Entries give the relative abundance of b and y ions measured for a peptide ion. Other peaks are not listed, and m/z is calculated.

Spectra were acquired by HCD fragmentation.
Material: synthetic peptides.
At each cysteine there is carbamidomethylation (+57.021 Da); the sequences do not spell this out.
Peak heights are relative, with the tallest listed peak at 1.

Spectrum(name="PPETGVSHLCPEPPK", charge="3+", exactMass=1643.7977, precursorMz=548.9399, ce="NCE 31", ions=[(147.113,0.230,"y1"),(171.113,0.044,"y3^2"),(244.166,0.242,"y2"),(324.155,0.121,"b3"),(341.218,1.000,"y3"),(403.196,0.353,"b8^2"),(459.738,0.152,"b9^2"),(482.225,0.060,"b5"),(539.753,0.418,"b10^2"),(567.314,0.259,"y5"),(581.293,0.076,"b6"),(652.801,0.653,"b12^2"),(661.332,0.195,"y12^2"),(668.325,0.176,"b7"),(701.327,0.140,"b13^2"),(725.853,0.072,"y13^2"),(727.344,0.222,"y6"),(774.380,0.482,"y14^2"),(805.384,0.147,"b8"),(840.428,0.145,"y7"),(918.468,0.120,"b9"),(1304.594,0.052,"b12")])

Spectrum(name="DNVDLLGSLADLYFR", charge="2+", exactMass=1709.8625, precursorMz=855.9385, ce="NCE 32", ions=[(175.119,0.221,"y1"),(230.077,0.475,"b2"),(322.187,0.116,"y2"),(329.146,0.171,"b3"),(444.173,0.330,"b4"),(485.251,0.147,"y3"),(557.257,0.097,"b5"),(598.335,0.309,"y4"),(670.341,0.066,"b6"),(713.362,0.116,"y5"),(784.399,0.217,"y6"),(897.483,0.139,"y7"),(984.515,0.219,"y8"),(1041.536,1.000,"y9"),(1154.620,0.496,"y10"),(1267.704,0.169,"y11"),(1382.731,0.171,"y12")])

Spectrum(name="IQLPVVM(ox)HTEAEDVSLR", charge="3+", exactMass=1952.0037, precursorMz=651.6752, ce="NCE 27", ions=[(175.119,0.027,"y1"),(242.150,0.650,"b2"),(355.234,0.109,"b3"),(375.235,0.020,"y3"),(474.303,0.048,"y4"),(578.783,0.024,"y10^2"),(618.326,0.022,"b11^2"),(701.835,0.082,"y12^2"),(718.373,0.039,"y6"),(740.361,0.022,"b13^2"),(751.369,0.035,"y13^2"),(799.896,1.000,"y14^2"),(856.438,0.501,"y15^2"),(918.453,0.035,"y8"),(920.467,0.041,"y16^2"),(1019.500,0.059,"y9"),(1156.559,0.062,"y10"),(1303.595,0.019,"y11")])

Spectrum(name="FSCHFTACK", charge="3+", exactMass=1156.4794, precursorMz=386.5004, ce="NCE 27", ions=[(147.113,0.333,"y1"),(235.108,0.052,"b2"),(307.143,0.168,"y2"),(378.181,0.169,"y3"),(382.181,0.468,"y6^2"),(462.197,0.306,"y7^2"),(479.228,0.219,"y4"),(505.713,1.000,"y8^2"),(532.197,0.095,"b4"),(626.297,0.351,"y5"),(763.356,0.282,"y6")])

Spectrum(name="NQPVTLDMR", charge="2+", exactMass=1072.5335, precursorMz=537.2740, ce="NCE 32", ions=[(175.119,0.059,"y1"),(243.109,0.220,"b2"),(306.159,0.117,"y2"),(340.162,0.009,"b3"),(416.223,0.123,"y7^2"),(421.186,0.049,"y3"),(480.253,0.010,"y8^2"),(534.270,0.052,"y4"),(635.318,0.208,"y5"),(734.387,0.093,"y6"),(831.439,1.000,"y7")])